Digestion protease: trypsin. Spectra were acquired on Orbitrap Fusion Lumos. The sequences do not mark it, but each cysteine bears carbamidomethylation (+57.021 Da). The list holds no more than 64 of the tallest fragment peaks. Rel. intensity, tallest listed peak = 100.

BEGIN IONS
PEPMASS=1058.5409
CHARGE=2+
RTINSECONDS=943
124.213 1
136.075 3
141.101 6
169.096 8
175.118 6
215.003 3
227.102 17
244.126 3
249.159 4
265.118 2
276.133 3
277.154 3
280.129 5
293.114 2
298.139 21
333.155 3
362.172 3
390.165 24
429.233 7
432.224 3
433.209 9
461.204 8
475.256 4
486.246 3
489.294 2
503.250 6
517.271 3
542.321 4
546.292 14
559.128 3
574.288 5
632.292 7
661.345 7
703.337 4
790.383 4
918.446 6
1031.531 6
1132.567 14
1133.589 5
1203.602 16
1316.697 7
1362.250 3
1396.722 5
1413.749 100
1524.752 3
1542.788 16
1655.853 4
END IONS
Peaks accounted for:
136.075	imm Y
141.101	a2
169.096	b2
175.118	y1
227.102	internal-PE
249.159	internal-YL-28
265.118	internal-EY-28
277.154	internal-YL
280.129	b3-18
293.114	internal-EY
298.139	b3
390.165	internal-PEY
433.209	a4
461.204	b4
503.250	internal-PEYL
546.292	a5
574.288	b5
632.292	internal-PEYLE
661.345	y5
703.337	b6
790.383	y6
918.446	y7
1031.531	y8
1132.567	y9
1203.602	y10
1316.697	y11
1396.722	y12-17
1413.749	y12
1542.788	y13
1655.853	y14
Top candidate: APEYLEPLATLQENMQIR, confident, 99%
Mods: none; Elemental formula: C93H150N24O30S; Theoretical neutral mass: 2115.0670 Da; Matched intensity: 86%; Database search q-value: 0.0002; Observed mass: 2115.067 Da; Order not fixed by the main ion series: A1-P2, N14-I17